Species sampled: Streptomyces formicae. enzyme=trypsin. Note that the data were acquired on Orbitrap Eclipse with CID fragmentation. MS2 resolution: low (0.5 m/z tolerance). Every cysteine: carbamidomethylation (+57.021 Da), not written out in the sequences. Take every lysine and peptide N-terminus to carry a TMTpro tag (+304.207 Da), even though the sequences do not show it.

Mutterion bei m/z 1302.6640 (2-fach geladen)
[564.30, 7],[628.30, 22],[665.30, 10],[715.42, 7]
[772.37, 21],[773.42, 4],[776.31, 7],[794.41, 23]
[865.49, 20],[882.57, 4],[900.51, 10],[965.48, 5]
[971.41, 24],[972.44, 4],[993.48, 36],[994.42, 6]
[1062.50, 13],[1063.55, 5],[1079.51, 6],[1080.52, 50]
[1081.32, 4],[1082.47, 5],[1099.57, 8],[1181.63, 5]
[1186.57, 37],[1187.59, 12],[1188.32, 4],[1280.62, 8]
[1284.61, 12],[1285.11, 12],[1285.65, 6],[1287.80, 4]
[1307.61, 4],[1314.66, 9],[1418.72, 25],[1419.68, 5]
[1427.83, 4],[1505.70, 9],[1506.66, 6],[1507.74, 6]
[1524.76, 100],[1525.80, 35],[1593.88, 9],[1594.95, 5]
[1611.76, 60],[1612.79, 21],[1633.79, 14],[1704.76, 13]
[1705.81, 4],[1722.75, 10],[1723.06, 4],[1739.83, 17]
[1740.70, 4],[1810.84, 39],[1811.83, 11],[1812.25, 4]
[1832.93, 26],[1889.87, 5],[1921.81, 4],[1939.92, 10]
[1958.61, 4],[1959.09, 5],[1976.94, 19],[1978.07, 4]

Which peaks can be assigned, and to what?
628.30 y6
715.42 y7 +S
772.37 y8 +G
900.51 y9 +Q
971.41 y10 +A
1099.57 y11 +Q
1186.57 y12 +S
1314.66 y13 +Q
1427.83 y14 +L
1524.76 y15 +P
1611.76 y16 +S
1739.83 y17 +Q
1810.84 y18 +A
1939.92 y19 +E
564.30 b3 +STA
665.30 b4 +T
794.41 b5 +E
865.49 b6 +A
993.48 b7 +Q
1080.52 b8 +S
1418.72 b11 +PLQ
1505.70 b12 +S
1633.79 b13 +Q
1704.76 b14 +A
1832.93 b15 +Q
1889.87 b16 +G
1976.94 b17 +S
1082.47 y11-NH3
1507.74 y15-NH3
1722.75 y17-NH3
1921.81 y19-H2O
776.31 b5-H2O
1062.50 b8-H2O
1959.09 b17-H2O
965.48 a7
773.42 y8 isotope
972.44 y10 isotope
994.42 b7 isotope
1081.32 b8 isotope
1187.59 y12 isotope
1419.68 b11 isotope
1525.80 y15 isotope
1612.79 y16 isotope
1705.81 b14 isotope
1740.70 y17 isotope
1811.83 y18 isotope
1978.07 b17 isotope

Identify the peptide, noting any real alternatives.
STATEAQSPLQSQAQGSPADVAR 99%

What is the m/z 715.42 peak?
m/z 715.42: y7, the last 7 residues (SPADVAR), charge 1+.